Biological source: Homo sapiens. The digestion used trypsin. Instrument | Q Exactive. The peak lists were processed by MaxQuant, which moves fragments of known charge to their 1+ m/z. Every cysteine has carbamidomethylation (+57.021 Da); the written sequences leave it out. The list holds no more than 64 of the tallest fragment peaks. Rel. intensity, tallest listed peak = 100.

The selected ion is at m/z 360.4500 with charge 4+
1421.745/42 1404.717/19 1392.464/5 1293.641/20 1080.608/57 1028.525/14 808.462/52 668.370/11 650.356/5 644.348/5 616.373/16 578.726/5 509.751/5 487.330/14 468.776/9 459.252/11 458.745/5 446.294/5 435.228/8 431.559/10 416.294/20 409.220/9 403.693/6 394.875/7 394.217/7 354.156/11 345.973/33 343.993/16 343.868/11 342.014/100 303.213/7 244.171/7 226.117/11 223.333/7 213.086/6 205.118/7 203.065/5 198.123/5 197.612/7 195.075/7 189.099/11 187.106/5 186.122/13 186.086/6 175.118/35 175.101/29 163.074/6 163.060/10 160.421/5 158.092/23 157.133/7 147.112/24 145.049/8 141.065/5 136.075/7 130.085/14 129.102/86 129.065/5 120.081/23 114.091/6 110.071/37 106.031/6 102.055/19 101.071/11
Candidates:
  KQHQSDVEALKR, 0.99
Chemical formula: C60H103N21O20; Matched intensity: 28%; Bonds covered: 8 of 11; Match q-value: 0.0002; Protein's organism: Homo sapiens; Stretches of unproven order: K1-Q2, S5-V7
Peaks accounted for: {"101.071": "immonium Q", "102.055": "immonium E", "110.071": "immonium H", "158.092": "y1-NH3", "175.118": "y1", "189.099": "b3-NH3^2+", "197.612": "b3^2+", "244.171": "y4^2+", "303.213": "y2", "354.156": "b6-NH3^2+", "394.217": "b3", "394.875": "y10^3+", "403.693": "b7-NH3^2+", "416.294": "y3", "459.252": "y8^2+", "487.330": "y4", "616.373": "y5", "1028.525": "y9-NH3", "1293.641": "y11-NH3"}